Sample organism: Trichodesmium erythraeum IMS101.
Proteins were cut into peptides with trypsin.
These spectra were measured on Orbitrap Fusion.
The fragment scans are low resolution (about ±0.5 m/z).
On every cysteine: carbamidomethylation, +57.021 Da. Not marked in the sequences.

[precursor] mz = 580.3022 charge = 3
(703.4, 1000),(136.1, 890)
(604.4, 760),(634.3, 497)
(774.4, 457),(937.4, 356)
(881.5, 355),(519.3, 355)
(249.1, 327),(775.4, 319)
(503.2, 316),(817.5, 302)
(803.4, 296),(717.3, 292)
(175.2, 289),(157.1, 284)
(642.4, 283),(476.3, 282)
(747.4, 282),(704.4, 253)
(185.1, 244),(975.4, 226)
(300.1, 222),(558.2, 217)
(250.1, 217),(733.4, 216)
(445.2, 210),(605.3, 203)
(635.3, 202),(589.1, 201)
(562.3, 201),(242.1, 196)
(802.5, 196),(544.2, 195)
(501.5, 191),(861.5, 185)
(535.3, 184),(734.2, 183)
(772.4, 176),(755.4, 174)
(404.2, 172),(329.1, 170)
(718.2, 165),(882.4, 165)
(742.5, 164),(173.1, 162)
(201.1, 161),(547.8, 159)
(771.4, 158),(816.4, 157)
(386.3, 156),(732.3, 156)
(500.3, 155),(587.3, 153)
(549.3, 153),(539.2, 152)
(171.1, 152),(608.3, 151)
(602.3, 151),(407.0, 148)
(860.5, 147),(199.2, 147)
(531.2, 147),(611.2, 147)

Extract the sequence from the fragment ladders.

Precursor: m/z 580.3022; charge: 3+; neutral mass: 1737.885 Da.

y series, C-terminal residue first, counted from water plus a proton (19.018):
y1 175.2: +156.2 = R
y3 404.2: +229.0 = possibly D + N, or K/Q + T
y4 503.2: +99.0 = V
y5 604.4: +101.2 = T
y6 703.4: +99.0 = V
y7 802.5: +99.1 = V
Last y ion to MH+: 936.4 = an unread stretch

Reading from the N-terminal end, the b series starts at a proton (1.007):
b? 476.3: +475.3 = an unread stretch
b? 589.1: +112.8 = L/I
b? 717.3: +128.2 = K/Q
b? 774.4: +57.1 = G
b? 937.4: +163.0 = Y

Sequence with mass gaps: [475.3 Da]L(K/Q)GYVVTV[229.0 Da]R. L stands for leucine or isoleucine, which have the same mass.

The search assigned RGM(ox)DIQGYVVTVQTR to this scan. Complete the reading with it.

RGM(ox)D accounts for the 475.3 gap (calc. 475.185).
QT accounts for the 229.0 gap (calc. 229.106).
The whole peptide comes to 1737.883 Da, against 1737.885 measured.

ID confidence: 0.99
Labelled peaks: 136.1 imm. Y; 157.1 y1-H2O; 175.2 y1; 404.2 y3; 476.3 b4; 503.2 y4; 587.3 y5-NH3; 589.1 b5; 604.4 y5; 605.3 y5 isotope; 703.4 y6; 704.4 y6 isotope; 717.3 b6; 718.2 b6 isotope; 732.3 b13++; 774.4 b7; 802.5 y7; 937.4 b8